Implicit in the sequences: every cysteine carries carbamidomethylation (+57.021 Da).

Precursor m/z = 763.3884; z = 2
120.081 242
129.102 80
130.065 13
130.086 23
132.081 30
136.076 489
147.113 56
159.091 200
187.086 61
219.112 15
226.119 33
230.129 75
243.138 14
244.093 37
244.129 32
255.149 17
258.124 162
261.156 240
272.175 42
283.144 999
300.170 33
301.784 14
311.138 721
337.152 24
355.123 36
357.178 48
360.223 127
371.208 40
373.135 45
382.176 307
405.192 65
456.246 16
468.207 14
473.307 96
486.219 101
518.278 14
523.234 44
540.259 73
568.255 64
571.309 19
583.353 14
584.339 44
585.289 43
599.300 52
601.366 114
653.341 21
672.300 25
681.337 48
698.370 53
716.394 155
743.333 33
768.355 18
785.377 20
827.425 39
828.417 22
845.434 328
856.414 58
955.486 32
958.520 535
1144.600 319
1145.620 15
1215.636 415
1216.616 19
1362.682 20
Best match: YFAWLEDQLVNK (prob. 0.99)
Modified residues: none | Calculated monoisotopic mass: 1524.7613 Da | Backbone bonds with an ion: 10 of 11 | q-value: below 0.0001 | Taxon: Sordaria macrospora | Precursor neutral mass: 1524.762 Da | Order not shown by the fragments: Y1-F2
Marked peaks: y1 +K at 147.113, y2 +N at 261.156, y3 +V at 360.223, y4 +L at 473.307, y5 +Q at 601.366, y6 +D at 716.394, y7 +E at 845.434, y8 +L at 958.520, y9 +W at 1144.600, y10 +A at 1215.636, b2 +YF at 311.138, b3 +A at 382.176, b4 +W at 568.255, b5 +L at 681.337, y1-H2O at 129.102, y1-NH3 at 130.086, y2-NH3 at 244.129, y5-NH3 at 584.339, y7-H2O at 827.425, y7-NH3 at 828.417, a2 at 283.144, a4 at 540.259, a5 at 653.341, internal FA at 219.112, internal AW-CO at 230.129, internal DQ at 244.093, internal AW at 258.124, internal WL-CO at 272.175, internal WL at 300.170, internal EDQ-H2O at 355.123, internal DQL at 357.178, internal AWL at 371.208, internal EDQ at 373.135, internal FAW at 405.192, internal DQLV at 456.246, internal LEDQ at 486.219, internal FAWL at 518.278, imm F at 120.081, imm Y at 136.076, imm W at 159.091

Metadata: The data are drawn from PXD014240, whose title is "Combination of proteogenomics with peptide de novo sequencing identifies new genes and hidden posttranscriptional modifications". This sample is of Sordaria macrospora origin. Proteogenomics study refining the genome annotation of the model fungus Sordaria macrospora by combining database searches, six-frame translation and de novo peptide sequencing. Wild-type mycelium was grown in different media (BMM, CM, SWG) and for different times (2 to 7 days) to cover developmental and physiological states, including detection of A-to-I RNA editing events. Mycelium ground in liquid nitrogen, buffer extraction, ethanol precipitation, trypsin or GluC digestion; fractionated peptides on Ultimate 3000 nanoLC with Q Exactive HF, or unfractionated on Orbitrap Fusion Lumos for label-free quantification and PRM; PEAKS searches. Experimental condition: strain: R19027 (wild type); genotype: wild type; genome: PRJNA391581; material: mycelium; time: 7 days; medium: BMM liquid medium; method: trypsin digestion, pH 8. Enzymatic digestion was performed using trypsin.